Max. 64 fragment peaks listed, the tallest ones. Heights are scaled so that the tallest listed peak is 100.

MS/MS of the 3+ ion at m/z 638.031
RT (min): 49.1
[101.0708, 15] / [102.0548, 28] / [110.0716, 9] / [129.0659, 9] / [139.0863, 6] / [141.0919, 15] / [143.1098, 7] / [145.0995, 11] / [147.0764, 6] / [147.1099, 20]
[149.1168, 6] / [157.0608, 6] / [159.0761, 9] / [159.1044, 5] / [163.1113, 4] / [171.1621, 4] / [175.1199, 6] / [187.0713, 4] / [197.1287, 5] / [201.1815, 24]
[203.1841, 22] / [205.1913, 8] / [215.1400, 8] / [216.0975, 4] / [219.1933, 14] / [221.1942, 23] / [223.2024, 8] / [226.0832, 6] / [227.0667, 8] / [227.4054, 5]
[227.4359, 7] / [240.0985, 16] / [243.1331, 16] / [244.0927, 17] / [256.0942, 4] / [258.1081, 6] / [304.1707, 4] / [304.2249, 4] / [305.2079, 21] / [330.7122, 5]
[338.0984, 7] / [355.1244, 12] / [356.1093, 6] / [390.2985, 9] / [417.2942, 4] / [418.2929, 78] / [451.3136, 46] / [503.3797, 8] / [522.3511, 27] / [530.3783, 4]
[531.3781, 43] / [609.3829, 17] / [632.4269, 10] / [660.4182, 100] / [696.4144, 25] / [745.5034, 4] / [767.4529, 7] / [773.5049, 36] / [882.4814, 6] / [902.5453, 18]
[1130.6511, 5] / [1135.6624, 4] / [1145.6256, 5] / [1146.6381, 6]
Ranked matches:
- [+304.2054]-LLELEQDASSAK[+304.2054] - secure, 99%
Modified residues: an iTRAQ 8-plex tag on the N-terminus and an iTRAQ 8-plex tag on K12 | Elemental formula: C69[13C]14H142N20[15N]2O28 | Calculated monoisotopic mass: 1911.0774 Da | Bonds covered: 11 of 11 | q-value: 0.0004
Assignments:
[101.0708, 15] Q immonium / [102.0548, 28] E immonium / [110.0716, 9] ? / [129.0659, 9] ? / [139.0863, 6] ? / [141.0919, 15] ? / [143.1098, 7] ? / [145.0995, 11] ? / [147.0764, 6] ? / [147.1099, 20] ?
[149.1168, 6] ? / [157.0608, 6] ? / [159.0761, 9] int. AS / [159.1044, 5] ? / [163.1113, 4] ? / [171.1621, 4] ? / [175.1199, 6] ? / [187.0713, 4] int. DA / [197.1287, 5] ? / [201.1815, 24] ?
[203.1841, 22] ? / [205.1913, 8] ? / [215.1400, 8] ? / [216.0975, 4] int. QD-28 / [219.1933, 14] ? / [221.1942, 23] ? / [223.2024, 8] ? / [226.0832, 6] ? / [227.0667, 8] ? / [227.4054, 5] ?
[227.4359, 7] ? / [240.0985, 16] int. EQ-18 / [243.1331, 16] int. LE / [244.0927, 17] int. QD / [256.0942, 4] ? / [258.1081, 6] int. EQ / [304.1707, 4] ? / [304.2249, 4] ? / [305.2079, 21] cleaved tag / [330.7122, 5] ?
[338.0984, 7] ? / [355.1244, 12] ? / [356.1093, 6] ? / [390.2985, 9] a(1) / [417.2942, 4] ? / [418.2929, 78] b(1) / [451.3136, 46] y(1) / [503.3797, 8] a(2) / [522.3511, 27] y(2) / [530.3783, 4] ?
[531.3781, 43] b(2) / [609.3829, 17] y(3) / [632.4269, 10] a(3) / [660.4182, 100] b(3) / [696.4144, 25] y(4) / [745.5034, 4] a(4) / [767.4529, 7] y(5) / [773.5049, 36] b(4) / [882.4814, 6] y(6) / [902.5453, 18] b(5)
[1130.6511, 5] ? / [1135.6624, 4] ? / [1145.6256, 5] b(7) / [1146.6381, 6] b(7) iso1

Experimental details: Material from Capra hircus was analysed. Sample conditions: strain: Anhui white goat; material: ovary; itraq mix: prepubertal and pubertal ovaries. Proteolysis was carried out with trypsin. Acquired on Q Exactive HF.